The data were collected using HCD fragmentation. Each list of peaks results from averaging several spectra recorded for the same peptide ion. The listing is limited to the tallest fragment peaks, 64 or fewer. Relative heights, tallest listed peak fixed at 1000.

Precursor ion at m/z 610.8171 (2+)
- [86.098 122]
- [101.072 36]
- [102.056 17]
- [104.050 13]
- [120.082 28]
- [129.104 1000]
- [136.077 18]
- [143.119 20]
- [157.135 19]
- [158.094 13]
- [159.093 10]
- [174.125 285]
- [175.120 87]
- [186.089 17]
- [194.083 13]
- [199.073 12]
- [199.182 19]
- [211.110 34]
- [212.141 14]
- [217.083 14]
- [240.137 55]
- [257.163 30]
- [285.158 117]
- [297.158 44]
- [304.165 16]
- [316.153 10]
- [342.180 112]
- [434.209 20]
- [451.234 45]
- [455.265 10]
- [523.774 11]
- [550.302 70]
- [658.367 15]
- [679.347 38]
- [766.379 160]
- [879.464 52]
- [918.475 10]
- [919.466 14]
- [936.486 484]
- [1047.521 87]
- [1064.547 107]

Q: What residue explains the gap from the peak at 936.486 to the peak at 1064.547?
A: Spacing 128.061 -> glutamine (Q), residue mass 128.059.

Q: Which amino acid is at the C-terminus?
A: R (arginine).

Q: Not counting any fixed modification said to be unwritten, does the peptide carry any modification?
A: Yes, report carbamidomethylation on the N-terminus.

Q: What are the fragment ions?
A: 175.120 is y1 +R; 304.165 is y2 +E; 451.234 is y3 +F; 550.302 is y4 +V; 679.347 is y5 +E; 766.379 is y6 +S; 879.464 is y7 +L; 936.486 is y8 +G; 1064.547 is y9 +Q; 285.158 is b2 +[Carbamidomethyl]-VQ; 342.180 is b3 +G; 455.265 is b4 +L; 158.094 is y1-17; 434.209 is y3-17; 918.475 is y8-18; 919.466 is y8-17; 1047.521 is y9-17; 523.774 is y9-18^2; 129.104 is a1; 257.163 is a2; 186.089 is int QG; 199.073 is int SE-18; 217.083 is int SE; 316.153 is int SEV; 86.098 is imm. L/I; 101.072 is imm. Q; 102.056 is imm. E; 120.082 is imm. F

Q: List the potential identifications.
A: [Carbamidomethyl]-VQGLSEVFER, probability 99%

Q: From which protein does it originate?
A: Ribosomal protein S12 methylthiotransferase accessory factor YcaO (ycaO, P75838), residues 194 to 203.

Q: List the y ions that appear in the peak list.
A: y1, y2, y3, y4, y5, y6, y7, y8 and y9.

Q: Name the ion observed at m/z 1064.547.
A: m/z 1064.547 corresponds to y9, i.e. the last 9 residues (QGLSEVFER), charge 1+.

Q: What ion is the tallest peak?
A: Ion a1 is the peak at m/z 129.104: the first residue (V), charge 1+, minus CO.